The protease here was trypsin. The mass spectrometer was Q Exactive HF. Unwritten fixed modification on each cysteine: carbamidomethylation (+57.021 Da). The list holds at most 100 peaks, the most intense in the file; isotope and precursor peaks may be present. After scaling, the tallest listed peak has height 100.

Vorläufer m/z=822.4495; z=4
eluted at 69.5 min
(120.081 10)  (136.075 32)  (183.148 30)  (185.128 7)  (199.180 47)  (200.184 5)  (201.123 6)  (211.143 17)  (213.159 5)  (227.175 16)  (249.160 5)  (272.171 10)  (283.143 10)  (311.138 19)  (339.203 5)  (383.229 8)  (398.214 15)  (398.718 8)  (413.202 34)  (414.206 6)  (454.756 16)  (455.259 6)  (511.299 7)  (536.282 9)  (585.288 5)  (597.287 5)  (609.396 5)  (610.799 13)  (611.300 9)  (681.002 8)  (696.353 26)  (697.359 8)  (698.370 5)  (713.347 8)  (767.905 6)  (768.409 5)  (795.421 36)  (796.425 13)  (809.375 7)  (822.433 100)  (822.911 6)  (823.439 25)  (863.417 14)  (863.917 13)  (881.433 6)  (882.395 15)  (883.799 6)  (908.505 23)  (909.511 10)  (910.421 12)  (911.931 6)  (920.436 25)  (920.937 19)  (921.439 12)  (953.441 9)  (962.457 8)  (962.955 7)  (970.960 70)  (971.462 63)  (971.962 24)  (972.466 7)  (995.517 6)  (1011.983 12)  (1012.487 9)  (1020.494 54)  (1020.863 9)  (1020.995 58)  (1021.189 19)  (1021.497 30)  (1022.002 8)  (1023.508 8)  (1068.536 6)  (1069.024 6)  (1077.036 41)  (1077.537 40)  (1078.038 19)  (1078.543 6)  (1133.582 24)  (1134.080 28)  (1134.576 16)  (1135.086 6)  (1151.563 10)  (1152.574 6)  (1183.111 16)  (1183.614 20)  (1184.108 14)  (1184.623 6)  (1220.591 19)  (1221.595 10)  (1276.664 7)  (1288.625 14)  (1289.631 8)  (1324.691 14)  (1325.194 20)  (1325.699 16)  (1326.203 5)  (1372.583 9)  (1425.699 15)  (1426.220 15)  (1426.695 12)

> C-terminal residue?
Arginine, R.

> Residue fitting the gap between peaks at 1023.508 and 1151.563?
Observed difference: 128.055. Matching residue: glutamine (Q). Residue mass: 128.059.

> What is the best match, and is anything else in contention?
LIPLSDPSVVILVTNSNVHHQLTGSEYPTR (90%)

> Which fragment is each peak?
136.08 → imm(Y)
183.15 → int. IP-CO
199.18 → a2
200.18 → a2 M+1
201.12 → int. LS
211.14 → int. IP
213.16 → int. VI
227.18 → b2
383.23 → int. PSVV
413.20 → int. PLSD
414.21 → int. PLSD M+1
536.28 → y4
597.29 → int. PLSDPS
609.40 → int. PSVVIL
713.35 → y12^2
809.38 → y7
863.42 → y15^2
863.92 → y15^2 M+1
910.42 → y8
920.44 → y16^2
920.94 → y16^2 M+1
921.44 → y16^2 M+2
962.46 → y17-NH3^2
962.96 → y17-NH3^2 M+1
970.96 → y17^2
971.46 → y17^2 M+1
971.96 → y17^2 M+2
972.47 → y17^2 M+3
1011.98 → y18-NH3^2
1012.49 → y18-NH3^2 M+1
1020.49 → y18^2
1020.86 → y28^3
1021.00 → y18^2 M+1
1021.19 → y28^3 M+1
1021.50 → y18^2 M+2
1022.00 → y18^2 M+3
1023.51 → y9
1068.54 → y19-NH3^2
1077.04 → y19^2
1077.54 → y19^2 M+1
1078.04 → y19^2 M+2
1078.54 → y19^2 M+3
1133.58 → y20^2
1134.08 → y20^2 M+1
1134.58 → y20^2 M+2
1135.09 → y20^2 M+3
1151.56 → y10
1152.57 → y10 M+1
1183.11 → y21^2
1183.61 → y21^2 M+1
1184.11 → y21^2 M+2
1288.63 → y11
1289.63 → y11 M+1
1324.69 → y24^2
1325.19 → y24^2 M+1
1325.70 → y24^2 M+2
1326.20 → y24^2 M+3
1425.70 → y12
1426.70 → y12 M+1

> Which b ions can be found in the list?
b2.

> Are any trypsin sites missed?
No.